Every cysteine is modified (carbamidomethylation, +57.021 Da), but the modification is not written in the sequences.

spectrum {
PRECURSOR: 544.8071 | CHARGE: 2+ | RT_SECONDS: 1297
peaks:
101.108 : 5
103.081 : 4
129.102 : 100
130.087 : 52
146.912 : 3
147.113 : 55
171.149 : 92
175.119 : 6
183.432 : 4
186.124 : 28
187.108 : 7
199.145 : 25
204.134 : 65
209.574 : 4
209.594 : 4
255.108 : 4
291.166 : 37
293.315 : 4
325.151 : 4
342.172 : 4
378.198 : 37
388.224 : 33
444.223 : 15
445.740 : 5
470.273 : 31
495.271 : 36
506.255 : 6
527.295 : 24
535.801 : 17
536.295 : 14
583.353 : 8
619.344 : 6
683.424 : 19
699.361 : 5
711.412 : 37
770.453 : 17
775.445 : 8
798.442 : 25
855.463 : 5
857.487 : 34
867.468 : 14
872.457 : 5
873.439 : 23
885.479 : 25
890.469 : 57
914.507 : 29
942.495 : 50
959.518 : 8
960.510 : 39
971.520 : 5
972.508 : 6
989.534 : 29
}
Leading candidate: VVDRIQSSGK (high)
PTMs: none | Monoisotopic mass: 1087.5986 Da | Explained intensity: 88% | Backbone bonds with an ion: 9 of 9 | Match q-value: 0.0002 | Measured neutral mass: 1087.600 Da | Residues whose order the peaks leave open: none
Marked peaks:
mz,ion
129.102,y1-H2O
171.149,a2
204.134,y2
890.469,y8
147.113,y1
130.087,y1-NH3
942.495,b9
711.412,b6
291.166,y3
378.198,y4
495.271,y9^2+
857.487,a8
388.224,y7^2+
470.273,b4
989.534,y9
914.507,a9
186.124,y2-H2O
885.479,b8
199.145,b2
798.442,b7
873.439,y8-NH3
683.424,a6
770.453,a7
535.801,precursor-H2O^2+
867.468,b8-H2O
536.295,precursor-NH3^2+
775.445,y7
583.353,b5
187.108,y2-NH3
506.255,y5
972.508,y9-NH3
619.344,y6
971.520,y9-H2O
872.457,y8-H2O
101.108,imm(K)
445.740,y8^2+

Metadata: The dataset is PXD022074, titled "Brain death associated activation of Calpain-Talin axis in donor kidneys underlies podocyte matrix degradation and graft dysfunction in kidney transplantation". The sample originates from Homo sapiens. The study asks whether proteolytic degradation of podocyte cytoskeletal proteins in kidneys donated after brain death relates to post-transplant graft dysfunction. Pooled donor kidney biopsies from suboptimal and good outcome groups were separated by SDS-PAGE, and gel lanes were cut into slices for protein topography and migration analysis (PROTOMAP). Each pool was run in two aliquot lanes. The sample: run type: fraction series; material: kidney cortex biopsy, pooled; fraction: gel slice 11. The digestion used trypsin. Data were collected on Q Exactive HF.